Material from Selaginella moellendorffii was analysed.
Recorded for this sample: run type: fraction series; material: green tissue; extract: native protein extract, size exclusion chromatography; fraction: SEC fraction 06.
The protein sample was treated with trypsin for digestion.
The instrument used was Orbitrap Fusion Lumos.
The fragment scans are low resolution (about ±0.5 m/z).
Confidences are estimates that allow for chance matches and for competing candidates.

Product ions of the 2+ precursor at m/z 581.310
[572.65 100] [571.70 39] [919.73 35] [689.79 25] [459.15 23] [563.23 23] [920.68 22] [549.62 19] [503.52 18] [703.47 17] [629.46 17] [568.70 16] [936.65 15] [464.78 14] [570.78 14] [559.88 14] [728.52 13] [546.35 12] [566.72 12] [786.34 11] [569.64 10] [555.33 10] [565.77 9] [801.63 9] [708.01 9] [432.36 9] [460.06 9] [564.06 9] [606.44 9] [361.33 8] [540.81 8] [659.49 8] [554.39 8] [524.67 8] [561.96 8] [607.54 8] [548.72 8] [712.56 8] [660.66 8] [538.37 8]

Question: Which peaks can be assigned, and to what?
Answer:
361.33  y3
432.36  y4
503.52  y5
703.47  y7
919.73  y9
546.35  b5
659.49  b6
801.63  b8
712.56  b7-H2O
572.65  parent-H2O^2+
920.68  y9 iso1

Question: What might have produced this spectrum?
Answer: LESESLAASVR
ID confidence: 99%

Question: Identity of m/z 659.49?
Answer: The identity of the m/z 659.49 peak is b6: the first 6 residues (LESESL), charge 1+.

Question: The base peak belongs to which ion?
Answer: m/z 572.65, ion parent-H2O^2+, the whole peptide after loss of water.